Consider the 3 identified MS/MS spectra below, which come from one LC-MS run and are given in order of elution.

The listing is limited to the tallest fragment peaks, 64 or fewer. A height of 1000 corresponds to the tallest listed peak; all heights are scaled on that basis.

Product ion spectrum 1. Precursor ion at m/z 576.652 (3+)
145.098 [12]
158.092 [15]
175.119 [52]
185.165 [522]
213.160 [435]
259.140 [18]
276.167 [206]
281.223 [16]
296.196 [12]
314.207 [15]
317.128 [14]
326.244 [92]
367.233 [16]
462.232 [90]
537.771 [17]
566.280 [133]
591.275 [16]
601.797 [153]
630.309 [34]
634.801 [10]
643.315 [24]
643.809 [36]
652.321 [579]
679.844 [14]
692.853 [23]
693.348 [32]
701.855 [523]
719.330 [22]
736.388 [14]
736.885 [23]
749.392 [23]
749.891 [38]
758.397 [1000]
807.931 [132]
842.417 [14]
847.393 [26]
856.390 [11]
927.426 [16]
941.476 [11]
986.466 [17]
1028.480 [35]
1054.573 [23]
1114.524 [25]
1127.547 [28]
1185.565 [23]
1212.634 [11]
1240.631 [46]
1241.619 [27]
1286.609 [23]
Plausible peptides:
- IVIVTAGARQQEGETR | firm
Protein: L-lactate dehydrogenase C chain (LDHC, P07864)
Peak annotations: 158.092 -> y1-NH3, 175.119 -> y1, 185.165 -> a2, 213.160 -> b2, 259.140 -> y2-NH3, 276.167 -> y2, 296.196 -> IVT-H2O internal, 314.207 -> IVT internal, 326.244 -> b3, 462.232 -> y4, 537.771 -> y9^2, 566.280 -> y10^2, 591.275 -> y5, 601.797 -> y11^2, 643.315 -> y12-H2O^2, 643.809 -> y12-NH3^2, 652.321 -> y12^2, 692.853 -> y13-H2O^2, 693.348 -> y13-NH3^2, 701.855 -> y13^2, 719.330 -> y6, 749.392 -> y14-H2O^2, 749.891 -> y14-NH3^2, 758.397 -> y14^2, 807.931 -> y15^2, 847.393 -> y7, 986.466 -> y8-NH3, 1114.524 -> y10-NH3, 1185.565 -> y11-NH3, 1286.609 -> y12-NH3

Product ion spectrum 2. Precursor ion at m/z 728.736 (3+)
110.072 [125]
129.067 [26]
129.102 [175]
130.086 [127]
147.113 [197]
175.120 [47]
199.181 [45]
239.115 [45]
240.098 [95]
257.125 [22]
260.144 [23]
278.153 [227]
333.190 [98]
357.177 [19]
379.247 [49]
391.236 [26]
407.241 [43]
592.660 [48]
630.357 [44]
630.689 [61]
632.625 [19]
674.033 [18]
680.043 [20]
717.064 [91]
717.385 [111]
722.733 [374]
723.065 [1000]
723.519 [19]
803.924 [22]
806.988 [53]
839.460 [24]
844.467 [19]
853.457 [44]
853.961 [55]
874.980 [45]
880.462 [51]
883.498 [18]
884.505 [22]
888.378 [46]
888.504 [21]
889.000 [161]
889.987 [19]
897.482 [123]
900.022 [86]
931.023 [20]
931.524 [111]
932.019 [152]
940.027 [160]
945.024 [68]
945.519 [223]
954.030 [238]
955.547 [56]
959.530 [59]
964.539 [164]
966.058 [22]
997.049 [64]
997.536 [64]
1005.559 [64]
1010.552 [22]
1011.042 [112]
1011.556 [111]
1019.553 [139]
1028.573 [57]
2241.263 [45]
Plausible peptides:
- QQEGETRLALVQRNVAIMK | good
Protein: L-lactate dehydrogenase C chain (LDHC, P07864)
Peak annotations: 129.102 -> y1-H2O, 130.086 -> y1-NH3, 147.113 -> y1, 239.115 -> b2-H2O, 240.098 -> b2-NH3, 257.125 -> b2, 260.144 -> y2-H2O, 278.153 -> y2, 391.236 -> y3, 722.733 -> precursor-H2O^3, 723.065 -> precursor-NH3^3, 803.924 -> b14-NH3^2, 806.988 -> y14^2, 853.457 -> b15-NH3^2, 853.961 -> b15-NH3^2+i, 897.482 -> b16^2, 900.022 -> y16^2, 945.024 -> b17-H2O^2, 945.519 -> b17-NH3^2, 954.030 -> b17^2, 955.547 -> y17-H2O^2, 964.539 -> y17^2, 1010.552 -> b18-H2O^2, 1011.042 -> b18-NH3^2, 1019.553 -> b18^2, 1028.573 -> y18^2

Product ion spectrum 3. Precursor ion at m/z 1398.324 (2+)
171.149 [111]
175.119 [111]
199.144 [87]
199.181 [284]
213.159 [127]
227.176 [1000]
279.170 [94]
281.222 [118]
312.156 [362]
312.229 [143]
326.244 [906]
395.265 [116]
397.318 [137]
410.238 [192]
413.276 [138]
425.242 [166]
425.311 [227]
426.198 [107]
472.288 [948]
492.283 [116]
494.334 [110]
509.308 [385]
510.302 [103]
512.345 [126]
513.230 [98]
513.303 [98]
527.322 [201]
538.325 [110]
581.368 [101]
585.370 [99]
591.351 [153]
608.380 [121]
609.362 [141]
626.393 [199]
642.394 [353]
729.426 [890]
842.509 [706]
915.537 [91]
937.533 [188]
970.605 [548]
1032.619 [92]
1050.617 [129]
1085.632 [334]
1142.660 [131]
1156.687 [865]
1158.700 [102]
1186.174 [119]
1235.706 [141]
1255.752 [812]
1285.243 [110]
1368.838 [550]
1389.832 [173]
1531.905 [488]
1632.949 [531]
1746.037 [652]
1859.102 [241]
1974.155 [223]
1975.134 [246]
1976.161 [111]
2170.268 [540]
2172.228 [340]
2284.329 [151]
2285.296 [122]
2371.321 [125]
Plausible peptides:
- ILVVSNPVDILTYIVWKISGLPVTR | firm
Protein: L-lactate dehydrogenase C chain (LDHC, P07864)
Peak annotations: 171.149 -> VV-CO internal, 175.119 -> y1, 199.144 -> VV internal, 199.181 -> a2, 213.159 -> LV internal, 227.176 -> b2, 312.156 -> PVD internal, 312.229 -> LVV internal, 326.244 -> b3, 397.318 -> a4, 425.242 -> PVDI internal, 425.311 -> b4, 426.198 -> NPVD internal, 472.288 -> y4, 494.334 -> b5-H2O, 512.345 -> b5, 538.325 -> PVDIL internal, 585.370 -> y5, 608.380 -> b6-H2O, 609.362 -> b6-NH3, 626.393 -> b6, 642.394 -> y6, 729.426 -> y7, 842.509 -> y8, 937.533 -> b9, 970.605 -> y9, 1032.619 -> b10-H2O, 1050.617 -> b10, 1085.632 -> y19^2, 1142.660 -> y20^2, 1156.687 -> y10, 1186.174 -> y21^2, 1235.706 -> y22^2, 1255.752 -> y11, 1285.243 -> y23^2, 1368.838 -> y12, 1531.905 -> y13, 1632.949 -> y14, 1746.037 -> y15, 1859.102 -> y16, 1974.155 -> y17, 2170.268 -> y19, 2284.329 -> y20, 2371.321 -> y21

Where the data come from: Organism(s): Homo sapiens. Protease: trypsin. Peptides were fragmented with HCD.